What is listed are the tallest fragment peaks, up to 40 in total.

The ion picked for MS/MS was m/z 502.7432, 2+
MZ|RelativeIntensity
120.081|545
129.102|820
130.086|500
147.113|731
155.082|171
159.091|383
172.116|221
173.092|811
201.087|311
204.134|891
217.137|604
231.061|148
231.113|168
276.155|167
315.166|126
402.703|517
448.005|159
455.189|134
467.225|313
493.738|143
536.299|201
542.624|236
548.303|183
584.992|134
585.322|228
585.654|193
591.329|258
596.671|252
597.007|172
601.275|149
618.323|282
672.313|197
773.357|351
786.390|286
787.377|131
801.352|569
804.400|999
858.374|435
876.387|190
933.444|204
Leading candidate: AEWREEGK - 0.99
PTMs: none
Elemental formula: C43H65N13O15
Calculated mass: 1003.4723 Da
Precursor error: -0.5 ppm
Explained intensity: 68%
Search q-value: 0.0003
From protein: RuvB-like helicase (LOC113508933, A0A7E5X5W2)
Protein positions: 280-287
Species: Trichoplusia ni
Measured neutral mass: 1003.472 Da
Order taken from the database: R4-E5
Identified fragments: 147.113 y1, 204.134 y2, 618.323 y5, 804.400 y6, 402.703 y6++, 933.444 y7, 467.225 y7++, 201.087 b2, 672.313 b5, 801.352 b6, 858.374 b7, 129.102 y1-H2O, 130.086 y1-NH3, 315.166 y3-H2O, 786.390 y6-H2O, 787.377 y6-NH3, 173.092 a2, 773.357 a6, 493.738 prec-H2O++, 601.275 internal EWRE, 159.091 imm(W)

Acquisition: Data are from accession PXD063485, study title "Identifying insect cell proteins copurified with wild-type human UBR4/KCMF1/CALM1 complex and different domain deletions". Derived from Trichoplusia ni. The sample: strain: High Five cells; material: purified recombinant human UBR4/KCMF1/CALM1 complex with copurified insect proteins; extract: HisTrap affinity and size-exclusion purification. Protease used: trypsin. Spectra were recorded on Orbitrap Exploris 480 using HCD fragmentation.